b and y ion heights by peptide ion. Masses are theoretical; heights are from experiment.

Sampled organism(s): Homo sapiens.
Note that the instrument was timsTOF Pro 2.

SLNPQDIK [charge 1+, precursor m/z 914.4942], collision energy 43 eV
* 260.197 ... 92 "y2"
* 375.224 ... 30 "y3"
* 412.219 ... 100 "b4"
* 503.282 ... 55 "y4"
* 540.278 ... 55 "b5"
* 655.305 ... 30 "b6"
* 768.389 ... 98 "b7"

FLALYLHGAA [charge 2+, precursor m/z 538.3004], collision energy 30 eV
* 261.160 ... 100 "b2"
* 332.197 ... 41 "b3"
* 355.172 ... 50 "y4"
* 468.257 ... 31 "y5"
* 631.320 ... 52 "y6"
* 744.404 ... 56 "y7"
* 815.441 ... 59 "y8"
* 858.487 ... 22 "b7"
* 928.525 ... 24 "y9"

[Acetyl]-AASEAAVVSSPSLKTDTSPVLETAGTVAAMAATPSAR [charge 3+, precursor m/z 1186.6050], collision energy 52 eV
* 430.241 ... 81 "y4"
* 472.204 ... 75 "b5"
* 531.289 ... 57 "y5"
* 543.241 ... 77 "b6"
* 602.311 ... 44 "y13^2+"
* 602.326 ... 64 "y6"
* 642.309 ... 13 "b7"
* 673.363 ... 75 "y7"
* 741.378 ... 66 "b8"
* 804.403 ... 74 "y8"
* 828.410 ... 14 "b9"
* 829.418 ... 49 "b17^2+"
* 875.440 ... 52 "y9"
* 915.442 ... 14 "b10"
* 946.477 ... 32 "y10"
* 970.994 ... 74 "b20^2+"
* 1045.546 ... 42 "y11"
* 1142.581 ... 87 "b23^2+"
* 1203.615 ... 100 "y13"
* 1257.135 ... 13 "b26^2+"
* 1274.652 ... 64 "y14"
* 1375.700 ... 13 "y15"
* 1377.706 ... 13 "b29^2+"
* 1458.753 ... 26 "y30^2+"
* 1504.742 ... 56 "y16"

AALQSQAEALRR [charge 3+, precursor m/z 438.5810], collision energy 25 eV
* 331.220 ... 38 "y2"
* 358.214 ... 25 "y6^2+"
* 465.759 ... 30 "y8^2+"
* 515.341 ... 49 "y4"
* 529.789 ... 26 "y9^2+"
* 586.331 ... 74 "y10^2+"
* 621.849 ... 100 "y11^2+"
* 715.421 ... 35 "y6"
* 843.480 ... 75 "y7"

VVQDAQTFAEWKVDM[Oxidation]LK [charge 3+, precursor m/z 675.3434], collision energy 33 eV
* 260.197 ... 32 "y2"
* 327.203 ... 61 "b3"
* 513.267 ... 34 "b5"
* 621.328 ... 37 "y5"
* 742.373 ... 34 "b7"
* 749.423 ... 37 "y6"
* 882.917 ... 100 "b15^2+"
* 939.459 ... 63 "b16^2+"
* 1135.582 ... 17 "y9"

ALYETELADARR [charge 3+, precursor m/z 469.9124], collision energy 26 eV
* 331.220 ... 16 "y2"
* 351.206 ... 47 "y6^2+"
* 402.257 ... 21 "y3"
* 415.728 ... 30 "y7^2+"
* 466.251 ... 100 "y8^2+"
* 517.284 ... 30 "y4"
* 530.773 ... 46 "y9^2+"
* 588.321 ... 7 "y5"
* 612.304 ... 45 "y10^2+"
* 668.846 ... 34 "y11^2+"
* 701.405 ... 15 "y6"
* 830.448 ... 7 "y7"
* 931.496 ... 13 "y8"
* 1077.510 ... 7 "b10"

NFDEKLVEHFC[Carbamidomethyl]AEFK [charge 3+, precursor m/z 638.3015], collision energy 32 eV
* 262.119 ... 66 "b2"
* 294.181 ... 57 "y2"
* 469.713 ... 78 "y7^2+"
* 494.261 ... 36 "y4"
* 506.188 ... 32 "b4"
* 556.772 ... 61 "b9^2+"
* 634.283 ... 31 "b5"
* 640.311 ... 100 "y10^2+"
* 654.292 ... 13 "y5"
* 704.358 ... 60 "y11^2+"
* 710.322 ... 16 "b11^2+"
* 768.879 ... 32 "y12^2+"
* 801.360 ... 88 "y6"
* 846.436 ... 34 "b7"
* 938.419 ... 13 "y7"
* 975.478 ... 69 "b8"
* 1067.462 ... 30 "y8"
* 1166.530 ... 65 "y9"
* 1279.614 ... 52 "y10"